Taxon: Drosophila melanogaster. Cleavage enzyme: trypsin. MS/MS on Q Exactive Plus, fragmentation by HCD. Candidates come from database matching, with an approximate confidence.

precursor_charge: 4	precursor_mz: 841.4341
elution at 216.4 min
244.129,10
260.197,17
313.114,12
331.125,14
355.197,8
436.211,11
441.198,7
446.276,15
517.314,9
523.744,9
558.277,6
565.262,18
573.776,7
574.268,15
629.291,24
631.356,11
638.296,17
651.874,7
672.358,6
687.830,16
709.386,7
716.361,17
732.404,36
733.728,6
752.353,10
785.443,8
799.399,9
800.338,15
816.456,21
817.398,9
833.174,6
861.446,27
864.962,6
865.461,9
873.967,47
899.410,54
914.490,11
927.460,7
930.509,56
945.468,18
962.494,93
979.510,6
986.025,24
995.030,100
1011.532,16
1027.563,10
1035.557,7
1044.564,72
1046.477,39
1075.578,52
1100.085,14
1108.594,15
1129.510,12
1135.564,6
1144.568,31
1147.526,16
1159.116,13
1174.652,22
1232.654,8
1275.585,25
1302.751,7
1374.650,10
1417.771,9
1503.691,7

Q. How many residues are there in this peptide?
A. Length: 29 residues.

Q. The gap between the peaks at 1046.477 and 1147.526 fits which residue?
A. They sit 101.049 apart, and that matches threonine (T) (residue mass 101.048).

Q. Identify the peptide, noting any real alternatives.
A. DTNPEKDVFTQVEIDTLDKVITETNAWLK
Confidence: confident, 99%
Close rivals: none in contention

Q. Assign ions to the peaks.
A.
244.13 internal KD
260.20 y2
313.11 b3-H2O
331.13 b3
355.20 internal PEK
446.28 y3
517.31 y4
523.74 b9(2+)
565.26 b10-H2O(2+)
574.27 b10(2+)
629.29 b11-H2O(2+)
631.36 y5
638.30 b11(2+)
651.87 y11(2+)
687.83 b12(2+)
709.39 y12(2+)
716.36 internal PEKDVF
732.40 y6
752.35 b13(2+)
800.34 b7
816.46 y14(2+)
861.45 y7
864.96 y15-H2O(2+)
865.46 y15-NH3(2+)
873.97 y15(2+)
899.41 b8
930.51 y16(2+)
945.47 y8-NH3
962.49 y8
986.03 y17-H2O(2+)
995.03 y17(2+)
1011.53 y26(3+)
1035.56 y18-H2O(2+)
1044.56 y18(2+)
1046.48 b9
1075.58 y9
1100.09 y19-NH3(2+)
1108.59 y19(2+)
1129.51 b10-H2O
1135.56 b20-H2O(2+)
1144.57 b20(2+)
1147.53 b10
1159.12 y20(2+)
1174.65 y10
1232.65 y21(2+)
1275.59 b11
1302.75 y11
1374.65 b12
1417.77 y12
1503.69 b13

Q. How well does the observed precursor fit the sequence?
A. From the calculated m/z, 841.4305, an error of +4.3 ppm follows.

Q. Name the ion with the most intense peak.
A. The ion observed at m/z 995.030 is y17(2+). It represents the last 17 residues (EIDTLDKVITETNAWLK), charge 2+.